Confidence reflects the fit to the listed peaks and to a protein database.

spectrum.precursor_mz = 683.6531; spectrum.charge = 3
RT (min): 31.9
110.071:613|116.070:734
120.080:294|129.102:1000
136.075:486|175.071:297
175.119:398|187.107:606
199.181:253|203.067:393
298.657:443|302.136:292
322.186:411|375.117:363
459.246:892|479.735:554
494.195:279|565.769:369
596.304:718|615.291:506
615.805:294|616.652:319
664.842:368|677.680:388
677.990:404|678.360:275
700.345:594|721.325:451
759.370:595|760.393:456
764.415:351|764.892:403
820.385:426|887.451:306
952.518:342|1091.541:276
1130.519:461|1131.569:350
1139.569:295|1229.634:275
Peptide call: SDDGFKAVVGDAQYHHFR (confidence 99%)
Mods: none
Molecular formula: C91H129N27O28
Calculated monoisotopic mass: 2047.9500 Da
Error: -6.1 ppm
Intensity explained: 55%
Bond coverage: 12 of 17
Source protein: Galectin-7 (LGALS7, P47929)
Protein positions: 94-111
Protein's organism: Homo sapiens
Peak identities:
immonium H	110.071
immonium F	120.080
immonium Y	136.075
a(2)	175.071
y(1)	175.119
b(2)	203.067
y(4)++	298.657
y(2)	322.186
b(4)	375.117
y(3)	459.246
y(7)++	479.735
y(9)++	565.769
y(4)	596.304
y(10)++	615.291
precursor-NH3+++	677.990
y(12)++	700.345
b(7)	721.325
y(5)	759.370
b(8)	820.385
y(9)	1130.519

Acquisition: The sample was obtained from Homo sapiens. Fragmentation by HCD.